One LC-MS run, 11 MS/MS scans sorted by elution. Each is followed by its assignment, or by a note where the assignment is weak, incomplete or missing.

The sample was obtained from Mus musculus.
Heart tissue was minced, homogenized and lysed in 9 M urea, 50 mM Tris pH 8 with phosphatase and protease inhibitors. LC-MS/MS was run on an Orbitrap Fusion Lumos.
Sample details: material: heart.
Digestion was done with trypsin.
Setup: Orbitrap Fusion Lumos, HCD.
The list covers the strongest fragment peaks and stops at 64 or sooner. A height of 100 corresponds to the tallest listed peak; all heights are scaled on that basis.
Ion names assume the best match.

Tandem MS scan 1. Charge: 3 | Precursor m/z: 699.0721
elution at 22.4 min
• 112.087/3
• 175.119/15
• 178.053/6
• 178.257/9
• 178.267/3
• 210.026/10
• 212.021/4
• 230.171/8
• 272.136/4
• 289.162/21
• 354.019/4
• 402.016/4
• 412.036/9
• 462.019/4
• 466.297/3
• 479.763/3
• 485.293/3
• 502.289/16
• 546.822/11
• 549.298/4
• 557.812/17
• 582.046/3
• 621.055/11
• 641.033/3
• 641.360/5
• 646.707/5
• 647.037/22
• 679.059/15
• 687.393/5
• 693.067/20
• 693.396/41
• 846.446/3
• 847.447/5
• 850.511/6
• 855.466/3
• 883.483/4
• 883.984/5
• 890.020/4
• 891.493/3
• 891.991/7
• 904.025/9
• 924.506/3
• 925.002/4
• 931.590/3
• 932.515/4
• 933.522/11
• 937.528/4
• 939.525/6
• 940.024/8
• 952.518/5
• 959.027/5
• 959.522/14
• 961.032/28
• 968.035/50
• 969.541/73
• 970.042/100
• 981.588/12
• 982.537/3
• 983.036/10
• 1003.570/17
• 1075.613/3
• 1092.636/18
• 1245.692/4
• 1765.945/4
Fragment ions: 175.119: y1 +R, 289.162: y2 +N, 850.511: y4 +K(tmtpro)E, 1092.636: y6 +IE, 546.822: y6^2, 1003.570: b3 +(tmtpro)-K(tmtpro)E(na)D, 502.289: b3^2, 1245.692: b5 +IE, 904.025: b7^2 +K(tmtpro)E, 272.136: y2-NH3, 1075.613: y6-NH3, 693.067: parent-H2O^3, 693.396: parent-NH3^3, 112.087: Imm-R-NH3
Call: (tmtpro)-K(tmtpro)EDIEK(tmtpro)ENR and a sodium ion in place of a proton (+21.982 Da), position not fixed by the fragments - highly likely
Neutral mass: 2094.194 Da

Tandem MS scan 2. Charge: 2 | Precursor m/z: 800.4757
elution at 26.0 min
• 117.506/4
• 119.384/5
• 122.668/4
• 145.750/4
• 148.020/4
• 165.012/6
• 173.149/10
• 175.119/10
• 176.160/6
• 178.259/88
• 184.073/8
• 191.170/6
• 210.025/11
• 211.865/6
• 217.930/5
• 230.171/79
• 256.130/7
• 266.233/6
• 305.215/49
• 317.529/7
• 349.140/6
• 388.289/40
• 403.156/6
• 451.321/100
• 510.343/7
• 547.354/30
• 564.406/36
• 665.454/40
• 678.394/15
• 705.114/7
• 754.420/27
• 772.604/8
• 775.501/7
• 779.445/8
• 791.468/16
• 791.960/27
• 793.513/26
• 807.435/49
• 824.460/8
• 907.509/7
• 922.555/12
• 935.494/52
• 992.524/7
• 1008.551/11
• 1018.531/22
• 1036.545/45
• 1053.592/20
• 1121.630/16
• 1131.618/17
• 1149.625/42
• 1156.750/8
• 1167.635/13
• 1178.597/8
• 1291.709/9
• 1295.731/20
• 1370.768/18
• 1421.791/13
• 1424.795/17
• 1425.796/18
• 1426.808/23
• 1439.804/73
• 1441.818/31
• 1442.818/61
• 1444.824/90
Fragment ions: 451.321: y1 +K(tmtpro), 564.406: y2 +I, 665.454: y3 +T, 793.513: y4 +Q, 922.555: y5 +E, 1053.592: y6 +M, 1167.635: y7 +N, 547.354: b2 +K(tmtpro)N, 678.394: b3 +M, 807.435: b4 +E, 935.494: b5 +Q, 1036.545: b6 +T, 1149.625: b7 +I, 775.501: y4-H2O, 1018.531: b6-H2O, 1131.618: b7-H2O, 779.445: a4, 1008.551: a6, 1121.630: a7, 791.468: parent-H2O^2, 791.960: parent-NH3^2, 305.215: intact tag
Call: K(tmtpro)NMEQTIK(tmtpro) - highly likely; or (tmtpro)-KNMEQTIK(tmtpro) - less likely
Too few site-determining ions to place the modification firmly.
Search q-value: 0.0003
Neutral mass: 1598.937 Da

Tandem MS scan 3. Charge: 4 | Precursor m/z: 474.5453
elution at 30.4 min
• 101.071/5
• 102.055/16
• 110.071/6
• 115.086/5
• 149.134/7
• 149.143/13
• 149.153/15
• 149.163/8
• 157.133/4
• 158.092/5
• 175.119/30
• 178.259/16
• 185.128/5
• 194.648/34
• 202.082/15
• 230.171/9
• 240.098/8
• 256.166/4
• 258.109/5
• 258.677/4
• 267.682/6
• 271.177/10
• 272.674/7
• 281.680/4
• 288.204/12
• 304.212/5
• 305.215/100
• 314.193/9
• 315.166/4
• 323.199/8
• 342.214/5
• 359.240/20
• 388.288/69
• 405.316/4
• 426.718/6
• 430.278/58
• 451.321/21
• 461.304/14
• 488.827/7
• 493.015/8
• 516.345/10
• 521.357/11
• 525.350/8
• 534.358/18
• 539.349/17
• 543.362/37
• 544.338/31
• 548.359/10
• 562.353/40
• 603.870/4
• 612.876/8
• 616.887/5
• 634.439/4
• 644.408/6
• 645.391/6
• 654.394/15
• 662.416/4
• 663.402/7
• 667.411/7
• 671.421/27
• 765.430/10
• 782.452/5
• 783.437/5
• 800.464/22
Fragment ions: 175.119: y1 +R, 288.204: y2 +L, 359.240: y3 +A, 430.278: y4 +A, 543.362: y5 +L, 671.421: y6 +Q, 800.464: y7 +E, 616.887: y8^2 +K(tmtpro), 667.411: y9^2 +T, 562.353: b2 +EK(tmtpro), 281.680: b2^2, 663.402: b3 +T, 548.359: b4^2 +K(tmtpro), 612.876: b5^2 +E, 158.092: y1-NH3, 271.177: y2-NH3, 342.214: y3-NH3, 654.394: y6-NH3, 782.452: y7-H2O, 783.437: y7-NH3, 544.338: b2-H2O, 272.674: b2-H2O^2, 645.391: b3-H2O, 323.199: b3-H2O^2, 539.349: b4-H2O^2, 603.870: b5-H2O^2, 102.055: a1, 534.358: a2, 157.133: LA-CO internal, 185.128: LA internal, 240.098: EQ-H2O internal, 256.166: LAA internal, 258.109: EQ internal, 101.071: Imm-Q, 305.215: intact tag
Call: EK(tmtpro)TK(tmtpro)EQLAALR - almost certain
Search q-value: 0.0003
Neutral mass: 1894.152 Da

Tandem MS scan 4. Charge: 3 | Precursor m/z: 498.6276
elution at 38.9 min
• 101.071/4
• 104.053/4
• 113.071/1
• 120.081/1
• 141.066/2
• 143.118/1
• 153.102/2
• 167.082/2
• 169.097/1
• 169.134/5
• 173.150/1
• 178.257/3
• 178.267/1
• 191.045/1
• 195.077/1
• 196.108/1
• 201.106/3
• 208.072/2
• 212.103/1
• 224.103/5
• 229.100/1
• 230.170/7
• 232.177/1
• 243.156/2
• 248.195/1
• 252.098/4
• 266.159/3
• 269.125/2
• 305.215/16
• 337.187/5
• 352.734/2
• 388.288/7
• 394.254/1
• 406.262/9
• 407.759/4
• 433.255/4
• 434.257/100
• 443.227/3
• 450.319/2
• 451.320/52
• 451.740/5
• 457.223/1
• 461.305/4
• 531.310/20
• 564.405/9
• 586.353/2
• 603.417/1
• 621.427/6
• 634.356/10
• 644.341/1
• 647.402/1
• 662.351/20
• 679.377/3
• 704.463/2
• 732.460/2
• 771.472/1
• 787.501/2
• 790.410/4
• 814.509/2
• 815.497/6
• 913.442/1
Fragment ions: 451.320: y1 +K(tmtpro), 564.405: y2 +I, 621.427: y3 +G, 704.463: y4 +T(-h2o), 352.734: y4^2, 434.257: b1 +(tmtpro)-E, 531.310: b2 +P, 662.351: b3 +M, 790.410: b4 +Q, 603.417: y3-H2O, 814.509: y5-H2O, 815.497: y5-NH3, 407.759: y5-H2O^2, 644.341: b3-H2O, 913.442: b6-NH3, 406.262: a1, 634.356: a3, 113.071: T(-h2o)G-CO internal, 141.066: T(-h2o)G internal, 201.106: PM-CO internal, 212.103: QT(-h2o) internal, 229.100: PM internal, 269.125: QT(-h2o)G internal, 101.071: Imm-Q, 104.053: Imm-M, 305.215: intact tag
Call: (tmtpro)-EPMQT(-h2o)GIK(tmtpro) - more likely than not; or (tmtpro)-EPMQT(-h2o)GLK(tmtpro) - less likely
The I/L forms fit the peaks equally well.
Neutral mass: 1492.861 Da

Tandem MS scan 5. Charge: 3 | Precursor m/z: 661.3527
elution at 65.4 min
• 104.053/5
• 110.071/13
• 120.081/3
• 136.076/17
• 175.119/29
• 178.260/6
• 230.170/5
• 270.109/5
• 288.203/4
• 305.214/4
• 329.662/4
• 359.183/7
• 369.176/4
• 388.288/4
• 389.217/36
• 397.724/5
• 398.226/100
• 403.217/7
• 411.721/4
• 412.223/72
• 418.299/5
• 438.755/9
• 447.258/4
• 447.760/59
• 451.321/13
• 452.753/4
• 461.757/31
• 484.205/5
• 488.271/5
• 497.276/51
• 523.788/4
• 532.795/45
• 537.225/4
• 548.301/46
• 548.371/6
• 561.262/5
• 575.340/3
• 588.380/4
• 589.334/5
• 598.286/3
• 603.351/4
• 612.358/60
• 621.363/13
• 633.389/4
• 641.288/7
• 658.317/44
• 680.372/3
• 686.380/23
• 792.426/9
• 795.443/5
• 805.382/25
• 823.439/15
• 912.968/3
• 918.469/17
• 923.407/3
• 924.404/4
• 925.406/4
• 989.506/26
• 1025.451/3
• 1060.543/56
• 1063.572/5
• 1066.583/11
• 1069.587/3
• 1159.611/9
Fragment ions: 175.119: y1 +R, 389.217: y3 +VD, 561.262: y5 +GD, 658.317: y6 +P, 329.662: y6^2, 805.382: y7 +F, 918.469: y8 +L, 989.506: y9 +A, 1060.543: y10 +A, 1159.611: y11 +V, 686.380: b3 +(tmtpro)-H(ox)LD, 823.439: b4 +H, 412.223: b4^2, 461.757: b5^2 +V, 497.276: b6^2 +A, 532.795: b7^2 +A, 589.334: b8^2 +L, 641.288: y6-NH3, 403.217: b4-H2O^2, 452.753: b5-H2O^2, 488.271: b6-H2O^2, 523.788: b7-H2O^2, 795.443: a4, 270.109: PGD internal, 369.176: PGDV internal, 484.205: PGDVD internal, 110.071: Imm-H, 120.081: Imm-F, 305.214: intact tag
Call: (tmtpro)-H(ox)LDHVAALFPGDVDR - more likely than not
Neutral mass: 1981.036 Da

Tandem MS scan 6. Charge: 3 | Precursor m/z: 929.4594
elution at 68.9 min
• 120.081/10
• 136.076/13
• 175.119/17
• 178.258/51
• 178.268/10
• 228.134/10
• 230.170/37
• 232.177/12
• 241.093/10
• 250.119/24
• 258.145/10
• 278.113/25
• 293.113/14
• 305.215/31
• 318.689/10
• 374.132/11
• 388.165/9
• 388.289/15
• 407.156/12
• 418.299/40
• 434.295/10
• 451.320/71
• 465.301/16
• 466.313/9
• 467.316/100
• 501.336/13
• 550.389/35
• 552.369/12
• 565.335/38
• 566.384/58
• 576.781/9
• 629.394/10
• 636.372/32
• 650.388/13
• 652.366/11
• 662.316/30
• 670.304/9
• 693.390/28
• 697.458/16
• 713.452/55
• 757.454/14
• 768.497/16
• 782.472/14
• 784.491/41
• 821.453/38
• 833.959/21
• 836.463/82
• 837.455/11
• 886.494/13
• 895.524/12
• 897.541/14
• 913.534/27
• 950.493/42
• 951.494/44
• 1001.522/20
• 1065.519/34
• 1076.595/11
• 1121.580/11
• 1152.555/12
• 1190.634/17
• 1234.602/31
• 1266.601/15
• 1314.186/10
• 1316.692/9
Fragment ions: 451.320: y1 +K(tmtpro), 550.389: y2 +V, 697.458: y3 +F, 768.497: y4 +A, 897.541: y5 +E, 418.299: b1 +(tmtpro)-L, 652.366: b3 +M(diox)A, 837.455: b5 +GQ, 434.295: y1-NH3, 120.081: Imm-F, 136.076: Imm-Y, 305.215: intact tag
Call: (tmtpro)-LM(diox)AGQEDSNGC(cam)INYEAFVK(tmtpro) - about even
Neutral mass: 2785.356 Da

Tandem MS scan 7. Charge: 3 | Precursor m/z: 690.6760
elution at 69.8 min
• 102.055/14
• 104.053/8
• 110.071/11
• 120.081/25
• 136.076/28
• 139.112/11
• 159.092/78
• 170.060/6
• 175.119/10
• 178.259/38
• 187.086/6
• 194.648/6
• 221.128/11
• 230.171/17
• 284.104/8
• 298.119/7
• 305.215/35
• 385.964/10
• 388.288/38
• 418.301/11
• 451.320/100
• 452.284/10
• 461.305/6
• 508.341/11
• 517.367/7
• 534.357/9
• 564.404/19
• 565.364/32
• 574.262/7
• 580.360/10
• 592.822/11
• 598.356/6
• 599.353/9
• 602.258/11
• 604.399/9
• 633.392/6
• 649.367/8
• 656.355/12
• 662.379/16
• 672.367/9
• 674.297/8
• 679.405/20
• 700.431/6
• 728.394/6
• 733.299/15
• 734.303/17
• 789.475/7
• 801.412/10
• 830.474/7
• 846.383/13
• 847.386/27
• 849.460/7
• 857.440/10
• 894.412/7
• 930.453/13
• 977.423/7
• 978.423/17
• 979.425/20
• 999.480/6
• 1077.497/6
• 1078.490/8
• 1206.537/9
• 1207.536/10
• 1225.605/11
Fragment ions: 451.320: y1 +K(tmtpro), 565.364: y2 +N, 679.405: y3 +N, 602.258: b5, 733.299: b6 +M, 846.383: b7 +L, 977.423: b8 +M, 662.379: y3-NH3, 221.128: a2, 574.262: a5, 102.055: Imm-E, 104.053: Imm-M, 110.071: Imm-H, 120.081: Imm-F, 159.092: Imm-W, 305.215: intact tag
Call: TFTDHMLMVEWNNK(tmtpro) - almost certain
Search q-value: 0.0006
Neutral mass: 2069.006 Da

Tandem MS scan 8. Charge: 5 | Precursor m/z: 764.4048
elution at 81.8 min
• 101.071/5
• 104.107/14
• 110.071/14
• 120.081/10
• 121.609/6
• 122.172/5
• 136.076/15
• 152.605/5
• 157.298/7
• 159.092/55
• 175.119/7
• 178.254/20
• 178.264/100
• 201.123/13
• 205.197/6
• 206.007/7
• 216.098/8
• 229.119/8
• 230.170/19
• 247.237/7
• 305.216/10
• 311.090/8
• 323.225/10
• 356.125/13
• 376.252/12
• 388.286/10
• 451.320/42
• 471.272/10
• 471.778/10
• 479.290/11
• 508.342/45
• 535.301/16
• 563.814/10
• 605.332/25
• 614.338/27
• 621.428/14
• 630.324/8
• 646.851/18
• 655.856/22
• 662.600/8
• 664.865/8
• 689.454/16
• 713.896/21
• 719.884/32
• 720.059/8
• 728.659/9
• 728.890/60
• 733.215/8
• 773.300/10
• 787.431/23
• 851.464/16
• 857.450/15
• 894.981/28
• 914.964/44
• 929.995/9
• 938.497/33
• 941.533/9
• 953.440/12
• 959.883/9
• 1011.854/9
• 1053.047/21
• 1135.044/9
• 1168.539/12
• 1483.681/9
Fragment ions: 451.320: y1 +K(tmtpro), 508.342: y2 +G, 621.428: y3 +I, 713.896: y9^2, 787.431: y10^2 +F, 851.464: y11^2 +Q, 894.981: y12^2 +S, 938.497: y13^2 +S, 376.252: b1 +(tmtpro)-A, 689.454: b4 +VTL, 941.533: b6 +HD, 471.272: b6^2, 535.301: b7^2 +Q, 563.814: b8^2 +G, 614.338: b9^2 +T, 664.865: b10^2 +T, 728.890: b11^2 +Q, 857.450: b13^2 +WA, 914.964: b14^2 +D, 605.332: b9-H2O^2, 655.856: b10-H2O^2, 719.884: b11-H2O^2, 201.123: VT internal, 216.098: SQ internal, 229.119: DL internal, 101.071: Imm-Q, 110.071: Imm-H, 120.081: Imm-F, 136.076: Imm-Y, 159.092: Imm-W, 305.216: intact tag, 471.778: b6^2 iso1
Call: (tmtpro)-AVTLHDQGTTQWADLSSQFYLREEDIGK(tmtpro) as its M+1 isotope - almost certain
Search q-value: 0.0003
Neutral mass: 3816.988 Da (M+1 peak)

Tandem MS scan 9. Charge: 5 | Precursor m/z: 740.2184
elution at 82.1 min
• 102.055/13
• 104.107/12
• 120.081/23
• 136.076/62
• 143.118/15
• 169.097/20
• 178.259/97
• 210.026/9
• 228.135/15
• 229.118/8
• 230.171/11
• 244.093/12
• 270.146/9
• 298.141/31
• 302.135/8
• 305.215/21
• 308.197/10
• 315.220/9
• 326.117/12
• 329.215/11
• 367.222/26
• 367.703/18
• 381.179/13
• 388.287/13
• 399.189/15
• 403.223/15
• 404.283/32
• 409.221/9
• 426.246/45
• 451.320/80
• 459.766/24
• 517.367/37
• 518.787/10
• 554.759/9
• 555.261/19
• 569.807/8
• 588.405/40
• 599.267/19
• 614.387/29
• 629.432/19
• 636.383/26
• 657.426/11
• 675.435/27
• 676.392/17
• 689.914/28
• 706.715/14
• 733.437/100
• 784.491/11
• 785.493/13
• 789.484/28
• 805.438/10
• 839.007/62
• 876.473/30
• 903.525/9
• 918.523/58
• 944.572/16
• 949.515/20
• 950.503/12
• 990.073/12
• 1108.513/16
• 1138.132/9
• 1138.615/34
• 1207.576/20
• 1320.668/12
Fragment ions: 426.246: y4, 636.383: y6 +PL, 733.437: y7 +P, 367.222: y7^2, 949.515: y9 +SE, 839.007: y13^2, 903.525: y14^2 +E, 1138.132: y19^2, 404.283: b1 +(tmtpro)-V, 517.367: b2 +L, 588.405: b3 +A, 675.435: b4 +S, 789.484: b5 +N, 918.523: b6 +E, 1138.615: b8 +YG, 409.221: y4-NH3, 657.426: b4-H2O, 169.097: PA internal, 228.135: GIG internal, 244.093: NE internal, 298.141: PAE internal, 302.135: AET internal, 308.197: PPL internal, 399.189: PAET internal, 599.267: PAETAE internal, 629.432: PVK(tmtpro) internal, 944.572: PVK(tmtpro)VSE internal, 102.055: Imm-E, 136.076: Imm-Y, 305.215: intact tag
Call: (tmtpro)-VLASNEYGIGLPAETAEPVK(tmtpro)VSEPPLPPGR as its M+1 isotope - highly likely
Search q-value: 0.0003
Neutral mass: 3696.056 Da (M+1 peak)

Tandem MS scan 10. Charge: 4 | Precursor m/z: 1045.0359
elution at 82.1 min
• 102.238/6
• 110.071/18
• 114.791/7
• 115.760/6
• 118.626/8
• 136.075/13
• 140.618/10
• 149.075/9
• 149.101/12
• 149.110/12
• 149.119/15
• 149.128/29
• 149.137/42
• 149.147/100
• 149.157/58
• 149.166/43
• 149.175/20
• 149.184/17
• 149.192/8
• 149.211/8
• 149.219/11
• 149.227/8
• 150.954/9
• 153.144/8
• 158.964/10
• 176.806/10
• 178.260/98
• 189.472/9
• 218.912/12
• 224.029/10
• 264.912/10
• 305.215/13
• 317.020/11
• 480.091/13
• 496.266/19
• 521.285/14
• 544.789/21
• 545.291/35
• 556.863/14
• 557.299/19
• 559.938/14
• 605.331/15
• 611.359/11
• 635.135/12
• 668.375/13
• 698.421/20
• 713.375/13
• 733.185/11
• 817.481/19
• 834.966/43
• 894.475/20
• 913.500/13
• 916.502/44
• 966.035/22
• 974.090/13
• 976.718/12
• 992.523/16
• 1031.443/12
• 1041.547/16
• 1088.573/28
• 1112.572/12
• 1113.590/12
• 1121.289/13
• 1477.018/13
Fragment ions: 605.331: y5, 817.481: y7 +IV, 556.863: b7^2, 698.421: b10^2 +PAD, 834.966: b13^2 +SGE, 916.502: b14^2 +Y, 966.035: b15^2 +V, 110.071: Imm-H, 136.075: Imm-Y, 305.215: intact tag
Call: (tmtpro)-LRIPQVTPADSGEYVC(cam)HVSN(deam)GAGSQETSLIVTIESR as its M+1 isotope - about even
Neutral mass: 4176.114 Da (M+1 peak)

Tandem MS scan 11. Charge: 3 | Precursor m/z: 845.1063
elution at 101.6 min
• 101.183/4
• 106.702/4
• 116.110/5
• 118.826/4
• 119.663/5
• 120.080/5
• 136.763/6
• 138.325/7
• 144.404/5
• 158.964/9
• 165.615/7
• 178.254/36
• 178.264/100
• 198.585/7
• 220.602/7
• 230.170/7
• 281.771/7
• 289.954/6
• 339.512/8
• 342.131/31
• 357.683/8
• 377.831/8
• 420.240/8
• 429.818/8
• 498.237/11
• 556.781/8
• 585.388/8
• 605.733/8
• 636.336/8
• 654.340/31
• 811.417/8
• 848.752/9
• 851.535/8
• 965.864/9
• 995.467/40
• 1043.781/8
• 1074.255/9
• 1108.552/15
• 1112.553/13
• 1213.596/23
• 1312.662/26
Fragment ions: 1112.553: y9, 556.781: y9^2, 1213.596: y10 +T, 1312.662: y11 +V, 420.240: b1 +(tmtpro)-D, 654.340: b3 +FS, 995.467: b6 +PED, 1108.552: b7 +I, 636.336: b3-H2O, 342.131: PED internal, 120.080: Imm-F
Call: (tmtpro)-DFSPEDIIVTTFN(-nh3)NHIEVR - less likely; or (tmtpro)-DFSPEDIIVTTFNN(-nh3)HIEVR - less likely
Too few site-determining ions to place the modification firmly.
Neutral mass: 2532.297 Da